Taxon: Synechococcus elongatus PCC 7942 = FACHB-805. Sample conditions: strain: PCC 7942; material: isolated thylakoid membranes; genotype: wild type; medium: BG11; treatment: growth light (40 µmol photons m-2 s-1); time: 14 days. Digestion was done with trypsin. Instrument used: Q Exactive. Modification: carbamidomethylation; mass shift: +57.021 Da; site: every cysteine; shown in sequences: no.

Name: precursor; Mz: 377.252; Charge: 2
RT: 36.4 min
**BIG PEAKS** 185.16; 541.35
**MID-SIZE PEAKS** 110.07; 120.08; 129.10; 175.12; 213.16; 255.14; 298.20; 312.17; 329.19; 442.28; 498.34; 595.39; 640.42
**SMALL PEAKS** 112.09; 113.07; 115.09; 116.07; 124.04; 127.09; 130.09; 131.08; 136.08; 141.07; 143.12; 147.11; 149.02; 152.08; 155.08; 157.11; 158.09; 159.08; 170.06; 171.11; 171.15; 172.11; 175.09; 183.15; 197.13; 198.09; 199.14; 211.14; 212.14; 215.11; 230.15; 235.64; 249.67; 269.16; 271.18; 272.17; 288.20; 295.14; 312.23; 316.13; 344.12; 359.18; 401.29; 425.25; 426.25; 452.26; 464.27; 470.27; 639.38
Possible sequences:
* LVVIGPR 99%
Elemental formula: C35H64N10O8
Monoisotopic mass: 752.4909 Da
Backbone bonds with an ion: 6 of 6
Observed mass: 752.489 Da
Termini: one end was not made by the enzyme
Stretches of unproven order: none
Ion assignments:
112.09,imm. R-NH3
127.09,int GP-CO
143.12,int IG-CO
155.08,int GP
157.11,y1-H2O
158.09,y1-NH3
171.11,int IG
171.15,int VV-CO
175.12,y1
185.16,a2
199.14,int VV
213.16,b2
255.14,y2-NH3
271.18,y5++
272.17,y2
312.17,y3-NH3
312.23,b3
329.19,y3
425.25,y4-NH3
442.28,y4
541.35,y5
640.42,y6